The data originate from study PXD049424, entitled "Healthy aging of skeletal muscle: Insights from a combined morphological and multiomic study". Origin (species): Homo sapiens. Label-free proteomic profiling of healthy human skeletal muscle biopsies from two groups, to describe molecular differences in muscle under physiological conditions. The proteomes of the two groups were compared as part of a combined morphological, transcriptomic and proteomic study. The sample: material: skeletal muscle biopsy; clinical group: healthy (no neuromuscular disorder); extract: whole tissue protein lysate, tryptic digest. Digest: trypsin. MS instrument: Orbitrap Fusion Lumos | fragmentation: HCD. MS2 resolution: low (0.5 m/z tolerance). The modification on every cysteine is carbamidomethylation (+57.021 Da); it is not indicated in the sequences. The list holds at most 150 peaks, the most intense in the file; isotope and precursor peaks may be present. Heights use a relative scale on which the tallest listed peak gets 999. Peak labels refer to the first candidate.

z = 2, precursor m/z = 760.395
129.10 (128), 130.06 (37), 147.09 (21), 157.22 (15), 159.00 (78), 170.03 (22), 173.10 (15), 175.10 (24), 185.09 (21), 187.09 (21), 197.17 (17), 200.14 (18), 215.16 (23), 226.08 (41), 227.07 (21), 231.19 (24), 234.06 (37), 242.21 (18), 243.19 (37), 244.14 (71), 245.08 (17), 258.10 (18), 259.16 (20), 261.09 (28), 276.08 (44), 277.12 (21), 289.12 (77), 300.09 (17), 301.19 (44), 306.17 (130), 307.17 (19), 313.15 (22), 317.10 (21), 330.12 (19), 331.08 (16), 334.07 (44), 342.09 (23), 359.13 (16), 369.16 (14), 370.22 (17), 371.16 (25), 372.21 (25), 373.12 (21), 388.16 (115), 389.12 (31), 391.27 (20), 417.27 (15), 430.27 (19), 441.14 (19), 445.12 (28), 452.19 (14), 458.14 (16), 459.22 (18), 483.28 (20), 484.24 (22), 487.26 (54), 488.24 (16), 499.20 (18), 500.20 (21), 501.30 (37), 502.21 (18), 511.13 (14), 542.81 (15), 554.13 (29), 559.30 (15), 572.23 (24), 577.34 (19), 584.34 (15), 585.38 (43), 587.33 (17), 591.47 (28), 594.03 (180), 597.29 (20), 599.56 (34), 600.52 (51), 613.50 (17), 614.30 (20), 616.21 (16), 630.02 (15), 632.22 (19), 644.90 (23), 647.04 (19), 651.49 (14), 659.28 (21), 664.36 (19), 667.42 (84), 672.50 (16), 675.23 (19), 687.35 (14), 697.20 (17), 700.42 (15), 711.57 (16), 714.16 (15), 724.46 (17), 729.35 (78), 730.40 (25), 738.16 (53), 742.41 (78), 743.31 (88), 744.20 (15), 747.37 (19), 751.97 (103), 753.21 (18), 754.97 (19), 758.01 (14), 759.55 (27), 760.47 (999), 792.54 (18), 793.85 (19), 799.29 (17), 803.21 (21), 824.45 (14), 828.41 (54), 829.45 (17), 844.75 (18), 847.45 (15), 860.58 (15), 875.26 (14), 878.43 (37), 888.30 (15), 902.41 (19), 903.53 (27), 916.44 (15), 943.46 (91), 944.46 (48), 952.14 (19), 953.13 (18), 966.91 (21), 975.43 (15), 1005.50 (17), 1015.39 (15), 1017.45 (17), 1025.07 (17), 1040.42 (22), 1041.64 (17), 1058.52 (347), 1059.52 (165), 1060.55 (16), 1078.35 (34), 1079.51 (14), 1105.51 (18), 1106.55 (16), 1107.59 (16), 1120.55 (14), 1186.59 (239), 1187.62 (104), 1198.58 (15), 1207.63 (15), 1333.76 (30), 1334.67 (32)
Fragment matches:
147.09: y1
244.14: y2
301.19: y3
388.16: y4
487.26: y5
729.35: y7
828.41: y8
943.46: y9
1058.52: y10
1186.59: y11
594.03: y11 2+
1333.76: y12
667.42: y12 2+
334.07: b2
577.34: b4
129.10: y1-H2O
226.08: y2-H2O
370.22: y4-H2O
371.16: y4-NH3
445.12: b3-NH3
559.30: b4-H2O
675.23: b5-NH3
902.41: b7-H2O
306.17: a2
664.36: a5
389.12: y4 13C
488.24: y5 13C
730.40: y7 13C
829.45: y8 13C
944.46: y9 13C
1059.52: y10 13C
1187.62: y11 13C
1334.67: y12 13C
First choice: WFKDDVELVSGPK 0.99
Molecular formula: C71H106N16O21; Calculated monoisotopic mass: 1518.7718 Da; From protein: Titin (TTN, Q8WZ42); Position in protein: 6290-6302; Protein's organism: Homo sapiens